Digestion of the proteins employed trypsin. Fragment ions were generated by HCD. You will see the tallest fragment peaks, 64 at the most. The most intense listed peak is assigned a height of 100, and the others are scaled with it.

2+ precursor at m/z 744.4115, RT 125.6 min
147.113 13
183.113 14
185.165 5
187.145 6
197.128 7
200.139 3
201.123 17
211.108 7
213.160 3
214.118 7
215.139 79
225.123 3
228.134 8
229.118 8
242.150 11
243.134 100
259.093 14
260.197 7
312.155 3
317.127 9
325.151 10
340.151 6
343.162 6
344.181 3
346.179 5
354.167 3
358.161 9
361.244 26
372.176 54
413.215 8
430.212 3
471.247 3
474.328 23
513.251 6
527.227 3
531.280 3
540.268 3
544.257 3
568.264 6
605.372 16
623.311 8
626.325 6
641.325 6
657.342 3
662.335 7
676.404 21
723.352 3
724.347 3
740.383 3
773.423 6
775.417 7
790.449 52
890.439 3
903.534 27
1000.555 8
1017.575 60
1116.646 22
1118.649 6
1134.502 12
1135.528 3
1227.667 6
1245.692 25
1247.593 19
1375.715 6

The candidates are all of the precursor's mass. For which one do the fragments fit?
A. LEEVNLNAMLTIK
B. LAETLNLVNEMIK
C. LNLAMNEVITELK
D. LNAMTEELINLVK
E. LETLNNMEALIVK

A (LEEVNLNAMLTIK).

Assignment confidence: 99%
Fragment assignments: y1 = 147.113, y2 = 260.197, y3 = 361.244, y4 = 474.328, y5 = 605.372, y6 = 676.404, y7 = 790.449, y8 = 903.534, y9 = 1017.575, y10 = 1116.646, y11 = 1245.692, b2 = 243.134, b3 = 372.176, b4 = 471.247, y7-17 = 773.423, y9-17 = 1000.555, y11-18 = 1227.667, b2-18 = 225.123, b3-18 = 354.167, b5-17 = 568.264, a2 = 215.139, a3 = 344.181, int(NL-28) = 200.139, int(EV-28) = 201.123, int(EV-18) = 211.108, int(VN) = 214.118, int(NL) = 228.134, int(EV) = 229.118, int(EE) = 259.093, int(NAM) = 317.127, int(EVN-18) = 325.151, int(EEV-18) = 340.151, int(EVN) = 343.162, int(MLT) = 346.179, int(EEV) = 358.161, int(NLNA) = 413.215, int(LNAM) = 430.212
Apparently also in the isolation window: LQIDEDLMGELGR, 2+, precursor 744.87. Ions: b2 = 242.150, y7 = 775.417, y8 = 890.439, y10 = 1134.502, y11 = 1247.593